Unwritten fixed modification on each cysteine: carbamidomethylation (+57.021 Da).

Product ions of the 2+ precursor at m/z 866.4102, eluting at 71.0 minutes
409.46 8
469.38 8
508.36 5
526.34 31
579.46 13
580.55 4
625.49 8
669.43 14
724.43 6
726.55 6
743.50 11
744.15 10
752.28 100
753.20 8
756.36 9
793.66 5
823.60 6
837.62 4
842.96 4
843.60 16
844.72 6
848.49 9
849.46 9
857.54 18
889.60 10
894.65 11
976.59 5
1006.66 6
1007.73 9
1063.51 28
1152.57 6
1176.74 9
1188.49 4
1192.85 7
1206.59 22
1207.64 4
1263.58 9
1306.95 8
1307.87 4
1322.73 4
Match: DPETLLGYSMVGCQR(+6.02)
Probability: 0.99
Theoretical neutral mass: 1730.8063 Da | Error: -0.3 ppm | Matched intensity: 47% | Bond coverage: 8 of 14 | Organism: Mus musculus | Residues the ladder does not order: D1-L5, C13-R15
Identified fragments: y3 469.38, y4 526.34, y5 625.49, y6 756.36, y7 843.60, y8 1006.66, y9 1063.51, y10 1176.74, b6 669.43, b7 726.55, b8 889.60, b9 976.59, b11 1206.59, b12 1263.58, y4-H2O 508.36, b11-H2O 1188.49, parent-H2O 2+ 857.54, y7 iso1 844.72, b11 iso1 1207.64

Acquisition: Organism: Mus musculus. Experimental condition: strain: TtT/GF; material: cultured cells; silac mix: vehicle (light) and SB431542 TGFβ receptor I inhibitor (heavy); fraction: fraction 3. Digestion enzyme: trypsin. Spectrometer: LTQ Orbitrap. The fragment scans are low resolution (about ±0.5 m/z).